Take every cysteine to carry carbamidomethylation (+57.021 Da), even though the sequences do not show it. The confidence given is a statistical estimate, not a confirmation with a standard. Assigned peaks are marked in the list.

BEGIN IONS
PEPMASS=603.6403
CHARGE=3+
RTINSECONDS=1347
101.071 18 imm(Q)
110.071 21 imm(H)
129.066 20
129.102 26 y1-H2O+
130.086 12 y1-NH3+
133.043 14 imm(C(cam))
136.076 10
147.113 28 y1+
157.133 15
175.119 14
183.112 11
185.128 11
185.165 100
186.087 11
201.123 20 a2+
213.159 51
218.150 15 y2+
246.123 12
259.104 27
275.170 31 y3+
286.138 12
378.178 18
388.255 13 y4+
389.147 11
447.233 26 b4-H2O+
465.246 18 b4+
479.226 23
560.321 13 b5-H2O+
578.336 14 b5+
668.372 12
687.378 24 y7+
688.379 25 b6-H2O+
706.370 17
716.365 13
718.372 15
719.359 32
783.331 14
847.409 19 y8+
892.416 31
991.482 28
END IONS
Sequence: EVVHIQAGQCGNQIGAK 0.99
Theoretical neutral mass: 1807.8999 Da
Error: -0.5 ppm
Intensity explained: 40%
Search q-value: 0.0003
Measured neutral mass: 1807.899 Da
Residues the ladder does not order: E1-H4, Q6-Q9, G11-Q13
Probable second peptide in the scan: VIVGEVQTCAK (2+, m/z 602.32): b2+ 213.16, y3+ 378.18, y4+ 479.23, y8+ 892.42, y9+ 991.48

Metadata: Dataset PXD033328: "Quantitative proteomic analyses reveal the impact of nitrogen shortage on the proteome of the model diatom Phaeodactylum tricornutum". organism=Phaeodactylum tricornutum. Protease used: trypsin. MS/MS on Q Exactive HF, fragmentation by HCD.